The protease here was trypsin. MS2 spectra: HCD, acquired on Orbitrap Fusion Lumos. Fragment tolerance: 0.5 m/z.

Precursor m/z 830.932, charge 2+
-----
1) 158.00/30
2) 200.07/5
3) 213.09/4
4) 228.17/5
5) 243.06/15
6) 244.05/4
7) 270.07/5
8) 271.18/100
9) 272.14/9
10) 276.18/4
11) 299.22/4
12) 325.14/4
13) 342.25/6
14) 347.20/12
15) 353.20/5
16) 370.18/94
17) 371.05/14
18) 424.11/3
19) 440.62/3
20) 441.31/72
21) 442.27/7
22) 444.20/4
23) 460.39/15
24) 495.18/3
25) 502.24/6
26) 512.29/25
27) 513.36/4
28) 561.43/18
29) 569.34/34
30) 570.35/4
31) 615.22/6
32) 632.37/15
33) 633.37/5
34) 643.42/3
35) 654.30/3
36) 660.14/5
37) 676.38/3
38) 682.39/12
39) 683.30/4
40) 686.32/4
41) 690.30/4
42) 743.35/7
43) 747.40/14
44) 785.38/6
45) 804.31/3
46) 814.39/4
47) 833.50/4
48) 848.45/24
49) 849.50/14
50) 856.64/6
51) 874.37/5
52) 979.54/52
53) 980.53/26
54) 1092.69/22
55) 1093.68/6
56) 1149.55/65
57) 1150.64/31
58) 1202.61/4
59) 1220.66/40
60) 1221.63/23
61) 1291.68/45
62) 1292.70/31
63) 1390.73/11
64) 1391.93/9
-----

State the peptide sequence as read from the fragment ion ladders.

Precursor (2+) at m/z 830.932: neutral mass 1659.849 Da.

y ladder, read from the C-terminal end, beginning with water plus a proton (19.018):
y2 276.18: +257.16 = a gap that could be A + W, or E + K/Q, or R + T
y3 347.20: +71.02 = A
y4 460.39: +113.19 = L/I
y5 561.43: +101.04 = T
y6 632.37: +70.94 = A
y7 747.40: +115.03 = D
y8 848.45: +101.05 = T
y9 979.54: +131.09 = M
y10 1092.69: +113.15 = L/I
y11 1149.55: +56.86 = G
y12 1220.66: +71.11 = A
y13 1291.68: +71.02 = A
y14 1390.73: +99.05 = V
Last y ion to MH+: 270.13 = a gap that could be N + R

b series read N-terminus first; origin at a proton (1.007):
b(n) 158.00: +156.99 = a stretch of undetermined residues
b(n) 271.18: +113.18 = L/I
b(n) 370.18: +99.00 = V
b(n) 441.31: +71.13 = A
b(n) 512.29: +70.98 = A
b(n) 569.34: +57.05 = G
b(n) 682.39: +113.05 = L/I

That gives <156.99>LVAAGLMTDATLA<257.16>; these steps do not settle the rest. Any L could be I.

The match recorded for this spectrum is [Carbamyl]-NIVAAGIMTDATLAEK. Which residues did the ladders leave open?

156.99 Da is [Carbamyl]-N, whose residues add up to 157.049.
257.16 Da is EK, whose residues add up to 257.138.
The whole peptide comes to 1659.850 Da, against 1659.849 measured.

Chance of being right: 90%
Assignments:
158.00  b1+
243.06  a2+
271.18  b2+
276.18  y2+
342.25  a3+
347.20  y3+
353.20  b3-NH3+
370.18  b3+
371.05  b3+ iso1
424.11  b4-NH3+
441.31  b4+
460.39  y4+
495.18  b5-NH3+
512.29  b5+
513.36  b5+ iso1
561.43  y5+
569.34  b6+
570.35  b6+ iso1
632.37  y6+
633.37  y6+ iso1
682.39  b7+
683.30  b7+ iso1
747.40  y7+
785.38  a8+
848.45  y8+
849.50  y8+ iso1
979.54  y9+
980.53  y9+ iso1
1092.69  y10+
1093.68  y10+ iso1
1149.55  y11+
1150.64  y11+ iso1
1202.61  y12-H2O+
1220.66  y12+
1221.63  y12+ iso1
1291.68  y13+
1292.70  y13+ iso1
1390.73  y14+
1391.93  y14+ iso1